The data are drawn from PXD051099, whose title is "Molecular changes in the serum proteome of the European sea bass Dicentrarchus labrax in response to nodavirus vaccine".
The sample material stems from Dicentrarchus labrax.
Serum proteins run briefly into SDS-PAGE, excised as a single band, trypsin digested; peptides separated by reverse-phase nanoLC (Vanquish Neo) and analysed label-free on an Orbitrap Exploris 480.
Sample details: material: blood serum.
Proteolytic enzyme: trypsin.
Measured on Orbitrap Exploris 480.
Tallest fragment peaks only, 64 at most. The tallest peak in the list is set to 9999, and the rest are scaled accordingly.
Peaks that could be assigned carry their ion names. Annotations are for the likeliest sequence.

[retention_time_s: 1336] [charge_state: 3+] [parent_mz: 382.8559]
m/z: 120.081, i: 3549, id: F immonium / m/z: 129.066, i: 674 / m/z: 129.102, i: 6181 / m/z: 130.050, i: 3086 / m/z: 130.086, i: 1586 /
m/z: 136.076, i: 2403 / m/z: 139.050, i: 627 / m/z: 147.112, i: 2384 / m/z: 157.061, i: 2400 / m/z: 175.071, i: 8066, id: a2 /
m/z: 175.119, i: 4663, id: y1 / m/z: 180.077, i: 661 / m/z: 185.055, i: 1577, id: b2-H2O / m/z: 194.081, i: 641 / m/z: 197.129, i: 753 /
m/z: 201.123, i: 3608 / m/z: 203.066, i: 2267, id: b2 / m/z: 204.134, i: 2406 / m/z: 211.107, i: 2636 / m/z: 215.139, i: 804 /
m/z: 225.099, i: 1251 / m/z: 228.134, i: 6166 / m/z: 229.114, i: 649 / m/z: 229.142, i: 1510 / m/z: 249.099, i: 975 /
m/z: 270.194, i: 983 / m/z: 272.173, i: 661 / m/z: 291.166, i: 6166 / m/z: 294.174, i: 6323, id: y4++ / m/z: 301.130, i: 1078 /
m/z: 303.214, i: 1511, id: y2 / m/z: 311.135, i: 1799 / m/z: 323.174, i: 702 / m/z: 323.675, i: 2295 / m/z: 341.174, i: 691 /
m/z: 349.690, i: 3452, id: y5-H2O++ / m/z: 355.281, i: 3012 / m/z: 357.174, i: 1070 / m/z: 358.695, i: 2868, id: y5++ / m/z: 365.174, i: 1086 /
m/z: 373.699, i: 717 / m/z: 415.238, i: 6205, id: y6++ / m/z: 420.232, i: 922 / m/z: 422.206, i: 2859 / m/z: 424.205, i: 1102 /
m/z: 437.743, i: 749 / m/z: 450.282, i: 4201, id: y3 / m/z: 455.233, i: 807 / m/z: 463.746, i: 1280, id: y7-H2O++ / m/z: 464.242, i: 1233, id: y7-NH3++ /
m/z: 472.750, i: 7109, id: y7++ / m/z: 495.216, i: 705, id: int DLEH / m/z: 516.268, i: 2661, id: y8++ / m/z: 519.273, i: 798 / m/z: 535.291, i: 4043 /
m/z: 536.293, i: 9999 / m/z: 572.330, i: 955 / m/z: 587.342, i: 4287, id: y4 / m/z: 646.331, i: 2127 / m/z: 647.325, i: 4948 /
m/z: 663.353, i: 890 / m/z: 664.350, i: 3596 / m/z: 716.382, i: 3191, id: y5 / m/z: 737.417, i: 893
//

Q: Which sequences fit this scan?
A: DSDLEHFKR, 99%

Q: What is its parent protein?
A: Apolipoprotein M (LOC127358085, A0A8P4G5L4), residues 173 to 181.

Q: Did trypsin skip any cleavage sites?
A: 1 left uncut: after K8.